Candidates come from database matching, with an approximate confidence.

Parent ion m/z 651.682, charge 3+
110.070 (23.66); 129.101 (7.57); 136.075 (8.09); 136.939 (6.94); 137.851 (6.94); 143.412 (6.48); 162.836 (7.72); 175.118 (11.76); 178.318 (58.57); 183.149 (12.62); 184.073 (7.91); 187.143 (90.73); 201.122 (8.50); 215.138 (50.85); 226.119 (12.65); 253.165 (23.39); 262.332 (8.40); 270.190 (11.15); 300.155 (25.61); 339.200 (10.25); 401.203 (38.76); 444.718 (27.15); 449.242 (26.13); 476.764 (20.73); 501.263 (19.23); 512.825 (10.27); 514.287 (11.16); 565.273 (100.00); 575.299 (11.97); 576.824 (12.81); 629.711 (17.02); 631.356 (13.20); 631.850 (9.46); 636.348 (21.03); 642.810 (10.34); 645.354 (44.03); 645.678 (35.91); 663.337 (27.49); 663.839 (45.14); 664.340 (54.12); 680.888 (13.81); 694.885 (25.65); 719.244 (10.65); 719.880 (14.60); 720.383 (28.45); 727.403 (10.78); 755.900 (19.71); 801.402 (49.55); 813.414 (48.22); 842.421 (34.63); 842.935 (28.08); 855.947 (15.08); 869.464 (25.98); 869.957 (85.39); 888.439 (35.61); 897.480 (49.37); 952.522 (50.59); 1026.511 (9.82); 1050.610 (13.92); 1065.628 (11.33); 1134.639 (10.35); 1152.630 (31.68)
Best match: LRPAGLTQDLSHVGFGER
ID confidence: 0.90
Chemical formula: C85H137N27O26; Bonds covered: 7 of 17; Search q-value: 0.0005; Stretches of unproven order: L1-R2, P3-D9, G14-E17
Matched peaks:
110.070 (23.66) imm. H; 129.101 (7.57) ?; 136.075 (8.09) ?; 136.939 (6.94) ?; 137.851 (6.94) ?; 143.412 (6.48) ?; 162.836 (7.72) ?; 175.118 (11.76) y1; 178.318 (58.57) ?; 183.149 (12.62) ?; 184.073 (7.91) ?; 187.143 (90.73) internal LT-CO; 201.122 (8.50) internal LS; 215.138 (50.85) internal LT; 226.119 (12.65) internal PAG; 253.165 (23.39) b2-NH3; 262.332 (8.40) ?; 270.190 (11.15) b2; 300.155 (25.61) ?; 339.200 (10.25) internal PAGL; 401.203 (38.76) y7 2+; 444.718 (27.15) y8 2+; 449.242 (26.13) ?; 476.764 (20.73) b9 2+; 501.263 (19.23) y9 2+; 512.825 (10.27) ?; 514.287 (11.16) ?; 565.273 (100.00) y5; 575.299 (11.97) ?; 576.824 (12.81) b11 2+; 629.711 (17.02) ?; 631.356 (13.20) ?; 631.850 (9.46) ?; 636.348 (21.03) b12-H2O 2+; 642.810 (10.34) ?; 645.354 (44.03) b12 2+; 645.678 (35.91) precursor-H2O 3+; 663.337 (27.49) ?; 663.839 (45.14) ?; 664.340 (54.12) y6; 680.888 (13.81) ?; 694.885 (25.65) b13 2+; 719.244 (10.65) ?; 719.880 (14.60) ?; 720.383 (28.45) ?; 727.403 (10.78) ?; 755.900 (19.71) ?; 801.402 (49.55) y7; 813.414 (48.22) ?; 842.421 (34.63) y16 2+; 842.935 (28.08) ?; 855.947 (15.08) ?; 869.464 (25.98) ?; 869.957 (85.39) ?; 888.439 (35.61) y8; 897.480 (49.37) ?; 952.522 (50.59) b9; 1026.511 (9.82) ?; 1050.610 (13.92) ?; 1065.628 (11.33) ?; 1134.639 (10.35) b11-H2O; 1152.630 (31.68) b11

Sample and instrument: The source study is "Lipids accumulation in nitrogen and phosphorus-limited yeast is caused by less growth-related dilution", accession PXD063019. The study's record names Yarrowia lipolytica and Rhodotorula toruloides. Conditions of this sample: strain: IFO0880; material: cells; method: label-free data-dependent acquisition, Orbitrap Fusion Lumos. Enzyme: trypsin. These are HCD spectra.